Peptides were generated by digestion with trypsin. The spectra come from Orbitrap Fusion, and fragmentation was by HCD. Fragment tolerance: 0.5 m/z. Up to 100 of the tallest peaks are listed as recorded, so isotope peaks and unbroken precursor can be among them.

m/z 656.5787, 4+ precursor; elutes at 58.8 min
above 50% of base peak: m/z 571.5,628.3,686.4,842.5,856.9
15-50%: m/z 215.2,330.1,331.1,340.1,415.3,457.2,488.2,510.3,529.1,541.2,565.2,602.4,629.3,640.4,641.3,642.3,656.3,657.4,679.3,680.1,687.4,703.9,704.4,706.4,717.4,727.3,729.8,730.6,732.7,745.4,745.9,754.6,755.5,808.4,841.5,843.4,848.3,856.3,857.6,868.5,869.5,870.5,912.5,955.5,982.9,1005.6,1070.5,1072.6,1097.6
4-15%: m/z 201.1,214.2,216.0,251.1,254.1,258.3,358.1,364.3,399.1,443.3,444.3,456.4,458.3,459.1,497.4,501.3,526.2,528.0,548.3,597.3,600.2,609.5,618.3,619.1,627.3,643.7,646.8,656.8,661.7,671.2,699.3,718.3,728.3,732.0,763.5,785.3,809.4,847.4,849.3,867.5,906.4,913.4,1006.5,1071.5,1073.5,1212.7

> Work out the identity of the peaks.
y4: 444.3
y5: 501.3
y6: 602.4
y7: 717.4
y8: 848.3
y10: 1072.6
y13²⁺: 679.3
y14²⁺: 729.8
y17²⁺: 856.9
y17³⁺: 571.5
b2: 251.1
b5: 628.3
b6²⁺: 364.3
b7: 841.5
b8: 912.5
b6 or b14²⁺: 727.3
b5 M+1: 629.3
y8 M+1: 849.3
b8 M+1: 913.4
y10 M+1: 1073.5

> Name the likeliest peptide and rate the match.
HLYDVVNAPGVTADVSHMDTGAVVR
Est. probability: 0.99

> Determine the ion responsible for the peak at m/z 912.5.
m/z 912.5 is assigned as b8, that is, the first 8 residues (HLYDVVNA), charge 1+.

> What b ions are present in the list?
b2, b5, b6, b7 and b8.